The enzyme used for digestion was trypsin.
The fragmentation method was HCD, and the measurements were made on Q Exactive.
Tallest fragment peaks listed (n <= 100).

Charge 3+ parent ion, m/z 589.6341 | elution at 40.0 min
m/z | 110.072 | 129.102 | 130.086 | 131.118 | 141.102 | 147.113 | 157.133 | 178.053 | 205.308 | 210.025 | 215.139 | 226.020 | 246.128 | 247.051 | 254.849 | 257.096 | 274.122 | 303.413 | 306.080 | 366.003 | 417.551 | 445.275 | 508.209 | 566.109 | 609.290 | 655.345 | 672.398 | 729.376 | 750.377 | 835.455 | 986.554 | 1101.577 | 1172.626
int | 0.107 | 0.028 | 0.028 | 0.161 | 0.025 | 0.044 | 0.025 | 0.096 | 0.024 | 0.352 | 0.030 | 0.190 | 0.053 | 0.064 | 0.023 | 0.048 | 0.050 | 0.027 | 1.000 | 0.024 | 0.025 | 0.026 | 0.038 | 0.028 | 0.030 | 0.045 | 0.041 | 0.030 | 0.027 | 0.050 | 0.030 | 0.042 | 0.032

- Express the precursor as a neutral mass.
  Applying (m/z − 1.00728) × 3 yields 1765.880 Da.

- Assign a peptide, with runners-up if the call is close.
  LC(cam)PSHADSLNNLANIK (99%)

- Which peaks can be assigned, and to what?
  110.07: H immonium; 129.10: y1-H2O; 130.09: y1-NH3; 147.11: y1; 246.13: a2; 274.12: b2; 445.28: y4; 655.35: y12(2+); 672.40: y6; 986.55: y9; 1101.58: y10; 1172.63: y11

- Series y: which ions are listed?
  y1, y4, y6, y9, y10, y11 and y12.